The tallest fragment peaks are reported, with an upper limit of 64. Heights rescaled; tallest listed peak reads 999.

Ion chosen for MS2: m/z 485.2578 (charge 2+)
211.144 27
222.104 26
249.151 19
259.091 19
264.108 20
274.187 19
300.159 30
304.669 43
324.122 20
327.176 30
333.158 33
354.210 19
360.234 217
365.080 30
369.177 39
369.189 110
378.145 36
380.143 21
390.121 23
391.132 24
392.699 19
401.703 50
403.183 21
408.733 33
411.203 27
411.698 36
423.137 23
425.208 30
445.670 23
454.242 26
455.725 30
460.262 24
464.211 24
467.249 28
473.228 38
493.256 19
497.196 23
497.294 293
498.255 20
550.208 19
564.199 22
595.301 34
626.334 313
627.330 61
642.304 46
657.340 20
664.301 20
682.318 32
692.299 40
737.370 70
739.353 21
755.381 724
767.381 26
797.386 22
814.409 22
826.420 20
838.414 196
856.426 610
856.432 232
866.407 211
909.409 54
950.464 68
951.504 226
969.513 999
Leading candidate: LTEEHGKR 99%
Calculated mass: 968.5039 Da | Mass error: -3.0 ppm | Share of listed intensity explained: 64% | Stretches of unproven order: G6-R8
Annotation:
211.144 27 none
222.104 26 none
249.151 19 y(4)++
259.091 19 EE internal
264.108 20 none
274.187 19 none
300.159 30 none
304.669 43 y(5)-H2O++
324.122 20 none
327.176 30 none
333.158 33 none
354.210 19 none
360.234 217 y(3)
365.080 30 none
369.177 39 none
369.189 110 y(6)-H2O++
378.145 36 none
380.143 21 none
390.121 23 none
391.132 24 none
392.699 19 none
401.703 50 none
403.183 21 none
408.733 33 none
411.203 27 none
411.698 36 none
423.137 23 none
425.208 30 none
445.670 23 none
454.242 26 none
455.725 30 none
460.262 24 none
464.211 24 none
467.249 28 none
473.228 38 b(4)
493.256 19 none
497.196 23 TEEH internal
497.294 293 y(4)
498.255 20 none
550.208 19 none
564.199 22 none
595.301 34 none
626.334 313 y(5)
627.330 61 none
642.304 46 none
657.340 20 none
664.301 20 none
682.318 32 none
692.299 40 none
737.370 70 y(6)-H2O
739.353 21 none
755.381 724 y(6)
767.381 26 none
797.386 22 none
814.409 22 none
826.420 20 none
838.414 196 y(7)-H2O
856.426 610 y(7)
856.432 232 none
866.407 211 none
909.409 54 none
950.464 68 none
951.504 226 none
969.513 999 precursor

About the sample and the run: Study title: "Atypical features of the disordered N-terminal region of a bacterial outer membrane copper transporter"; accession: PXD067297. The origin of the sample is Caulobacter vibrioides NA1000. Experimental condition: strain: NA1000; medium: PYE. Proteolysis: trypsin. Note that the instrument was timsTOF Pro.